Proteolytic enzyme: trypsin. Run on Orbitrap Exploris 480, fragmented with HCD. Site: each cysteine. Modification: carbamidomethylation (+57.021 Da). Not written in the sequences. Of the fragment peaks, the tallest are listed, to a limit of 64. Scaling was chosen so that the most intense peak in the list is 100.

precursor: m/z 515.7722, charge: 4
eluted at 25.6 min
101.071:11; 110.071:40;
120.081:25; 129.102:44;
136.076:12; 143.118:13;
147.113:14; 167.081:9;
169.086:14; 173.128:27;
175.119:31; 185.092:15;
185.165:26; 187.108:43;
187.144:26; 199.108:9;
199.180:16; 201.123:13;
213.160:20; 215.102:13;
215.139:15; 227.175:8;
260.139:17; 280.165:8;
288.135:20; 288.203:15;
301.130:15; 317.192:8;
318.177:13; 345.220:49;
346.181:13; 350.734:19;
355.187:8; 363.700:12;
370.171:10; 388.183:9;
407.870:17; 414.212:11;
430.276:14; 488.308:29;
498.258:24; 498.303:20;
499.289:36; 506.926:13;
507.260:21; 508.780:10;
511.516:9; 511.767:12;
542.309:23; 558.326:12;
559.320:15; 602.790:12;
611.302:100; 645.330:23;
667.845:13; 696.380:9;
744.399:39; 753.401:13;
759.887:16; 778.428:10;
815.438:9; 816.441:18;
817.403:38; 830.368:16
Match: KLYHPSLPENQGHEIAAR
ID confidence: 99%
Competing matches: none close
PTMs: none | Theoretical neutral mass: 2059.0599 Da | Mass error: -0.1 ppm | Share of listed intensity explained: 38%
Identified fragments: imm. Q at 101.071; imm. H at 110.071; imm. Y at 136.076; y1 at 175.119; y5^2 at 280.165; y3 at 317.192; b6-NH3^2 at 355.187; b6^2 at 363.700; y11^3 at 407.870; int LYH at 414.212; y4 at 430.276; y9^2 at 498.258; y14^3 at 506.926; y14^3 iso1 at 507.260; p-NH3^4 at 511.516; p-NH3^4 iso1 at 511.767; b4 at 542.309; y5 at 559.320; y11-NH3^2 at 602.790; y11^2 at 611.302; b11-H2O^2 at 645.330; y12^2 at 667.845; y6 at 696.380; y7 at 753.401; y14^2 at 759.887